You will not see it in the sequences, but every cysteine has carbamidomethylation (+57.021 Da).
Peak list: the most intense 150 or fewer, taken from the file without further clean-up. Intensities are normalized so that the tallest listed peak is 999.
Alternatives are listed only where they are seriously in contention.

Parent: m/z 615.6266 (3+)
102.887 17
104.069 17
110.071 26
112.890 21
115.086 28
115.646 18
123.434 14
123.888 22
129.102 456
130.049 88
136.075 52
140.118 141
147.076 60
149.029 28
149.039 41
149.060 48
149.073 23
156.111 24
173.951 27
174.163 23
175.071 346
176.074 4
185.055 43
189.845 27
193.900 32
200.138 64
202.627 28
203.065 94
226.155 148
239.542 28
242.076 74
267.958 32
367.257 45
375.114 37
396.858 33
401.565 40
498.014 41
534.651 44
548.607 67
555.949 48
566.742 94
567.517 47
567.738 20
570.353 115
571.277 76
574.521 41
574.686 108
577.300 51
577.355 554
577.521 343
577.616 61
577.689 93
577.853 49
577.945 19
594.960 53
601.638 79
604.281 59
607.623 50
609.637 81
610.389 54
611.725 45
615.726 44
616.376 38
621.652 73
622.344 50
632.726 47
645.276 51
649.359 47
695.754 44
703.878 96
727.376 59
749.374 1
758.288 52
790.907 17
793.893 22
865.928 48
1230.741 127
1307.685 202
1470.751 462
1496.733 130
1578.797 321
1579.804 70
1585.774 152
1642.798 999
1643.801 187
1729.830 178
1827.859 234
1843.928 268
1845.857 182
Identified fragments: 147.076 y(1) +Q, 1307.685 y(11), 1470.751 y(12) +Y, 1585.774 y(13) +D, 1642.798 y(14) +G, 1729.830 y(15) +S, 203.065 b(2) +DS, 375.114 b(4) +GD, 130.049 y(1)-NH3, 1578.797 y(14)-CH4SO, 185.055 b(2)-H2O, 242.076 b(3)-H2O, 175.071 a(2), 136.075 immonium Y, 176.074 a(2) isotope, 1579.804 y(14)-CH4SO isotope, 1643.801 y(14) isotope
Assignment: DSGDYNMAKAKM[Oxidation]KNKQ - 70% / DSGDYNM[Oxidation]AKAKMKNKQ - 15%
Precursor neutral mass: 1843.858 Da

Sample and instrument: Experimental condition: organism: Homo sapiens infected with Mycobacterium bovis BCG; strain: THP-1; material: macrophage-like cells (PMA-differentiated); treatment: infection with BCG-GFP; extract: HLA class I-bound peptides (W6/32 immunoprecipitation); fraction: pooled odd HPLC fractions. No enzymatic digestion preceded the measurement of these peptides. The experiment used Orbitrap Fusion Lumos as its mass spectrometer.